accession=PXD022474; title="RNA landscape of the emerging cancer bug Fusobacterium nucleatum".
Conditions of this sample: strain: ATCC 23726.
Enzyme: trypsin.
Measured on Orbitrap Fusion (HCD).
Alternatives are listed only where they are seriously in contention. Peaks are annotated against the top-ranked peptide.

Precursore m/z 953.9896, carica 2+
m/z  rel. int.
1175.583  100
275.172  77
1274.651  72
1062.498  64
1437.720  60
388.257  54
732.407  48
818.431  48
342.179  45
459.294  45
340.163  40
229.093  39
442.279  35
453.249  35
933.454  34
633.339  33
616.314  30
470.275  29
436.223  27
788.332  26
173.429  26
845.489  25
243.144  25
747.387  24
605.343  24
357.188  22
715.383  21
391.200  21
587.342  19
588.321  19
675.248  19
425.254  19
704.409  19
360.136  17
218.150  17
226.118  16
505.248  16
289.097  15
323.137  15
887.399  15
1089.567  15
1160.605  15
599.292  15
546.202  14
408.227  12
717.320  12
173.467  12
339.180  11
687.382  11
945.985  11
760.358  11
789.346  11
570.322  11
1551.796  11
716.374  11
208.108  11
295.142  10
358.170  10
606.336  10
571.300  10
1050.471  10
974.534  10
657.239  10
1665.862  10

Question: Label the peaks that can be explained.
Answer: 218.15 = y2, 226.12 = b2-NH3, 229.09 = internal NN, 243.14 = b2, 275.17 = y3, 289.10 = internal C(cam)Q, 339.18 = b3-H2O, 340.16 = b3-NH3, 342.18 = internal NNL, 357.19 = b3, 360.14 = internal AC(cam)Q, 388.26 = y4, 391.20 = internal NLY, 442.28 = a4, 453.25 = b4-NH3, 459.29 = y5, 470.28 = b4, 570.32 = y6-NH3, 587.34 = y6, 605.34 = a5, 616.31 = b5-NH3, 633.34 = b5, 704.41 = a6, 715.38 = b6-NH3, 732.41 = b6, 747.39 = y7, 760.36 = b13 2+, 818.43 = y8, 845.49 = b7, 933.45 = y9, 974.53 = b8, 1062.50 = y10, 1089.57 = b9, 1160.61 = b10, 1175.58 = y11, 1274.65 = y12, 1437.72 = y13

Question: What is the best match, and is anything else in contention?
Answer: KNNLYVIEDAC(cam)QAIGAK
Estimated probability: 0.99

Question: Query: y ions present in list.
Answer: y2, y3, y4, y5, y6, y7, y8, y9, y10, y11, y12 and y13.

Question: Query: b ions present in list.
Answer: b2, b3, b4, b5, b6, b7, b8, b9, b10 and b13.

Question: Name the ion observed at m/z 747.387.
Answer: That peak, m/z 747.387, is y7: the last 7 residues (CQAIGAK), charge 1+.